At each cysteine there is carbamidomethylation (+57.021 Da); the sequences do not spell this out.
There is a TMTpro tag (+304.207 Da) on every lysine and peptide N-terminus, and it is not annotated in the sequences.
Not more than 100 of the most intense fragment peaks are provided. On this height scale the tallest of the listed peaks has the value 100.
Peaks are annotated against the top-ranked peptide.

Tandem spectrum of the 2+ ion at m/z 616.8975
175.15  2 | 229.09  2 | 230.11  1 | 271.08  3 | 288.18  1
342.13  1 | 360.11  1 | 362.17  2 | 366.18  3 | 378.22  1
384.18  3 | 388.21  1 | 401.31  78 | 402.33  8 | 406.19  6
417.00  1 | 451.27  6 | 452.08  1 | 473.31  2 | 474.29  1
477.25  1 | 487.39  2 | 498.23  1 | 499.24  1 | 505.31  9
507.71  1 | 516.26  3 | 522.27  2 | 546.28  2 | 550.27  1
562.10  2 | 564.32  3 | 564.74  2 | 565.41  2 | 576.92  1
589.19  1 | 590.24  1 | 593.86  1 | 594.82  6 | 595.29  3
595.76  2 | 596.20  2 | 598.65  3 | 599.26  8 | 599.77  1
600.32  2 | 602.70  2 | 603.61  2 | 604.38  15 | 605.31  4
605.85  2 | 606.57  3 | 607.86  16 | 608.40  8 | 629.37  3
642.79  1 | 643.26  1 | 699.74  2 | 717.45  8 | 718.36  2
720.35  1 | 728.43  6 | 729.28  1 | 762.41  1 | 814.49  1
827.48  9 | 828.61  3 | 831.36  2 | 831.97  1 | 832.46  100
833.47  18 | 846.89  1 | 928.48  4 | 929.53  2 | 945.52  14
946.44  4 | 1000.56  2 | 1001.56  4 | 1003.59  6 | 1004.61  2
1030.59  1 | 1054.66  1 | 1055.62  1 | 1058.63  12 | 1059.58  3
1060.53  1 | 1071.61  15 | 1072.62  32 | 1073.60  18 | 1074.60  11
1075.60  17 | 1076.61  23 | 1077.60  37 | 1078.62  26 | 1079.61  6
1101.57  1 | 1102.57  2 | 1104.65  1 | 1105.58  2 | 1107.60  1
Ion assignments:
175.15  y1 +R
401.31  y3 +LL
516.26  y4 +D
629.37  y5 +L
728.43  y6 +V
827.48  y7 +V
406.19  b1 +T
505.31  b2 +V
604.38  b3 +V
717.45  b4 +L
832.46  b5 +D
945.52  b6 +L
1058.63  b7 +L
271.08  y2-17
384.18  y3-17
928.48  b6-17
607.86  p-18(2+)
402.33  y3+i
605.31  b3+i
718.36  b4+i
729.28  y6+i
828.61  y7+i
833.47  b5+i
929.53  b6-17+i
946.44  b6+i
1059.58  b7+i
Candidates, best first:
- TVVLDLLR (0.99)
Elemental formula: C50[13C]7H102N12[15N]2O15; Calculated mass: 1231.7825 Da; Explained intensity: 51%; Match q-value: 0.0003; Measured neutral mass: 1231.780 Da

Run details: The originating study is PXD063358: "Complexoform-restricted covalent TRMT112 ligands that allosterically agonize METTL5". In terms of species, the sample is from Homo sapiens. Conditions of this sample: strain: Ramos; material: cells; extract: streptavidin enrichment of probe-labelled proteins (protein-directed ABPP); method: TMT multiplex, MS3, Orbitrap; multiplexed conditions: DMSO or competitors FWG-1A, FWG-1B, FWG-2A, FWG-2B (50 µM, 3 h) followed by alkyne probes FWG-3A, FWG-3B, FWG-4A, FWG-4B (10 µM, 1 h); fraction: 09. Proteins were cut into peptides with trypsin. Frag. method: CID. MS2 resolution: low (0.5 m/z tolerance).